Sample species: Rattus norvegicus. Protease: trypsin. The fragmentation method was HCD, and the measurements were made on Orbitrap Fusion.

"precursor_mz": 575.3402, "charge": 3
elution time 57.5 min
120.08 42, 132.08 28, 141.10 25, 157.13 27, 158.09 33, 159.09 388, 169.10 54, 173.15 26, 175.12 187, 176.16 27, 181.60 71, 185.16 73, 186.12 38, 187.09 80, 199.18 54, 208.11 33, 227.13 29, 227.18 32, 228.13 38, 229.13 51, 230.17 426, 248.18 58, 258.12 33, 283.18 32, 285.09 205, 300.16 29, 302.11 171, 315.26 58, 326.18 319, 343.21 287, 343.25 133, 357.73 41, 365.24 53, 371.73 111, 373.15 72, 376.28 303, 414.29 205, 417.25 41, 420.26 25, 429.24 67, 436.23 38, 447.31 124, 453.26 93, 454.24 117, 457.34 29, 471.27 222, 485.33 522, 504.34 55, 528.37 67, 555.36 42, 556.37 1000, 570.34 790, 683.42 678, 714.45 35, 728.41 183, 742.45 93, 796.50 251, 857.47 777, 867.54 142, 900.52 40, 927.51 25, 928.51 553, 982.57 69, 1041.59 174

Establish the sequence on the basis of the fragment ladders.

The precursor sits at m/z 575.3402 with charge 3+, so the neutral mass is 1722.999 Da.

For the y series, read from the C-terminus and start from water plus a proton (19.018):
y1 175.12: +156.10 = R
y3 343.21: +168.09 = a gap (could be A + P, in either order)
y4 471.27: +128.06 = Q
y5 570.34: +99.07 = V
y6 683.42: +113.08 = L/I
y7 796.50: +113.08 = L/I
y8 867.54: +71.04 = A
y9 982.57: +115.03 = D
Mass difference, last y ion to MH+: 741.44 = an open gap

From the N-terminus, the b series, with one proton (1.007) as its origin:
b1 343.25: +342.24 = L/I with the terminal +229.16
b2 414.29: +71.04 = A
b3 485.33: +71.04 = A
b4 556.37: +71.04 = A
b5 742.45: +186.08 = W
b6 857.47: +115.02 = D
b7 928.51: +71.04 = A
b8 1041.59: +113.08 = L/I

Together the steps give (+229.16)-LAAAWDALLVQ[gap 168.09]R, with each open stretch written as its mass. L is written for L/I.

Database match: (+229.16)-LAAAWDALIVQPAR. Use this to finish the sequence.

Gap 168.09 -> PA (168.090)
Peptide mass: 1722.998 Da (calculated).

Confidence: 99%
Assignments:
141.10 int PA-CO
158.09 y_1-NH3
159.09 imm. W
169.10 int PA
175.12 y_1
199.18 int LI-CO
227.18 int LI
228.13 int VQ
229.13 y_2-NH3
230.17 cleaved tag
258.12 int AW
300.16 int DAL
302.11 int WD
315.26 a_1
326.18 y_3-NH3
343.21 y_3
343.25 b_1
373.15 int AWD
414.29 b_2
453.26 y_4-H2O
454.24 y_4-NH3
457.34 a_3
471.27 y_4
485.33 b_3
528.37 a_4
556.37 b_4
570.34 y_5
683.42 y_6
714.45 a_5
742.45 b_5
796.50 y_7
857.47 b_6
867.54 y_8
900.52 a_7
928.51 b_7
982.57 y_9
1041.59 b_8